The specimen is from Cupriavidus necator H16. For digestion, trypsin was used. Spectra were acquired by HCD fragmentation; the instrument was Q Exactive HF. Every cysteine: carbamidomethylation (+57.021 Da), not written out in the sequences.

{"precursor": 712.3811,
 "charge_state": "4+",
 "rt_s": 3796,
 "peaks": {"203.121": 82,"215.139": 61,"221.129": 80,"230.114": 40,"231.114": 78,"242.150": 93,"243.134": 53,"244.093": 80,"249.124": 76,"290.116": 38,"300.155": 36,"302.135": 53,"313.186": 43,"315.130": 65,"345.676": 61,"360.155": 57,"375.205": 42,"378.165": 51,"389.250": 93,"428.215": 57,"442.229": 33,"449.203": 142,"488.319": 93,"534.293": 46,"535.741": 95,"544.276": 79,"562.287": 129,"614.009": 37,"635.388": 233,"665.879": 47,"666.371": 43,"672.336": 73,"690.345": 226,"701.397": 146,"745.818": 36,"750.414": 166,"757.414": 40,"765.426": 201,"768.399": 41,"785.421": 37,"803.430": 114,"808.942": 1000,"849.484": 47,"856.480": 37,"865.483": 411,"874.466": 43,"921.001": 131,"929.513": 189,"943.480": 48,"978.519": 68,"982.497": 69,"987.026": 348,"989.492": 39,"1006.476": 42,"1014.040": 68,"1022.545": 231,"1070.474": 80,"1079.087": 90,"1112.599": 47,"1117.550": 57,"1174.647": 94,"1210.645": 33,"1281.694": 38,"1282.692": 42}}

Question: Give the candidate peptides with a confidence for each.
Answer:
1) FTEALQIADQLSQARPEVVDFVTLR [99%]

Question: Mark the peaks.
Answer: 215.139: internal-TL, 221.129: a2, 231.114: b2-H2O, 242.150: internal-LQ, 244.093: internal-DQ, 249.124: b2, 300.155: internal-IAD, 302.135: internal-TEA, 313.186: internal-ALQ, 315.130: internal-ADQ, 360.155: b3-H2O, 378.165: b3, 389.250: y3, 428.215: internal-QIAD, 442.229: internal-EALQ, 449.203: b4, 488.319: y4, 534.293: a5, 544.276: b5-H2O, 562.287: b5, 635.388: y5, 665.879: y11^2, 672.336: b6-H2O, 690.345: b6, 701.397: y12^2, 750.414: y6, 765.426: y13^2, 785.421: b7-H2O, 803.430: b7, 808.942: y14^2, 849.484: y7, 856.480: y15-H2O^2, 865.483: y15^2, 874.466: b8, 921.001: y16-NH3^2, 929.513: y16^2, 978.519: y17-NH3^2, 987.026: y17^2, 989.492: b9, 1014.040: y18-NH3^2, 1022.545: y18^2, 1079.087: y19^2, 1117.550: b10, 1174.647: y10

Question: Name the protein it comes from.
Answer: Tetratricopeptide repeat protein (H16_A3629, Q0K5N5), residues 20 to 44.

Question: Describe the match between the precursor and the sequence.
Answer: We calculate m/z 712.3816, so the error is -0.7 ppm.

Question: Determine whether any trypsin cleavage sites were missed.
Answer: Zero missed sites.